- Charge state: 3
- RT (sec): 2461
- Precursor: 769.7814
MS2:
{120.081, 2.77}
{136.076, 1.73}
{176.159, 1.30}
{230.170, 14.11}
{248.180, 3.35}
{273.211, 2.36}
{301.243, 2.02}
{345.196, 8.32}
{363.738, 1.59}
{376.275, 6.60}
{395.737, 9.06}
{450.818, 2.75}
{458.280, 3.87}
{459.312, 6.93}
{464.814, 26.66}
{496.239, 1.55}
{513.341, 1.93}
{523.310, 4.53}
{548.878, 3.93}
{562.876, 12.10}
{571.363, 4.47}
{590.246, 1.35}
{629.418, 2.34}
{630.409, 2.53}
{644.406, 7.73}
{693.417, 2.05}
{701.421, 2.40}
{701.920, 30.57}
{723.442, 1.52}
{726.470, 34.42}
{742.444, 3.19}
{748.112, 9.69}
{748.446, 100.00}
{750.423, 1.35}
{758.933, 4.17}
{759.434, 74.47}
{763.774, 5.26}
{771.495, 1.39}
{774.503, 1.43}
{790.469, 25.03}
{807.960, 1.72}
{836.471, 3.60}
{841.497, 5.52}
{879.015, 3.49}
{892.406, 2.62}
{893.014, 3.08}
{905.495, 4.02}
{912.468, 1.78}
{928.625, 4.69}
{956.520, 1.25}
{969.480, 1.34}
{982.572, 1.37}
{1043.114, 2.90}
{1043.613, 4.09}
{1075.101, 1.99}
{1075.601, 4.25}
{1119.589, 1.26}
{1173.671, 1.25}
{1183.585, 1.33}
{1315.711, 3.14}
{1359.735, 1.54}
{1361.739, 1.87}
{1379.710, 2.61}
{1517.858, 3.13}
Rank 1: [TMT6plex]-DLLK[TMT6plex]PVYDDPGIM[Oxidation]K[TMT6plex]
Confidence in the match: firm, 99%
Not ruled out: none found
Chemical formula: C97[13C]12H178N19[15N]3O29S
Calculated mass: 2306.3164 Da
Error: +2.6 ppm
Intensity explained: 85%
Backbone bonds with an ion: 13 of 13
Protein: (Fe-S)-binding protein (DQK91_09065, A0A6P1ZGE9)
Location: 14-27
Organism: Oceanidesulfovibrio marinus
Observed mass: 2306.322 Da
Assigned peaks: 136.08: imm(Y), 230.17: cleaved tag, 345.20: b1, 363.74: y5-CH4SO²⁺, 376.28: y1, 395.74: y5²⁺, 458.28: b2, 459.31: y2-CH4SO, 464.81: b4²⁺, 513.34: b5²⁺, 523.31: y2, 562.88: b6²⁺, 571.36: b3, 590.25: internal PVYDD, 629.42: y4-CH4SO, 644.41: b7²⁺, 693.42: y4, 701.92: b8²⁺, 726.47: y5-CH4SO, 748.45: p-CH4SO³⁺, 750.42: b9-H2O²⁺, 759.43: b9²⁺, 763.77: p-H2O³⁺, 790.47: y5, 807.96: b10²⁺, 836.47: b11²⁺, 841.50: y6-CH4SO, 893.01: b12²⁺, 905.50: y6, 928.63: b4, 956.52: y7-CH4SO, 1119.59: y8-CH4SO, 1183.59: y8, 1315.71: y10-CH4SO, 1379.71: y10, 1517.86: b9

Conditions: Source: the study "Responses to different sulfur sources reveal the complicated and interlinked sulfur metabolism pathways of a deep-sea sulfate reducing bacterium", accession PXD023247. Species: Oceanidesulfovibrio marinus. Digestion enzyme: trypsin. Fragmentation: HCD; instrument: Q Exactive Plus.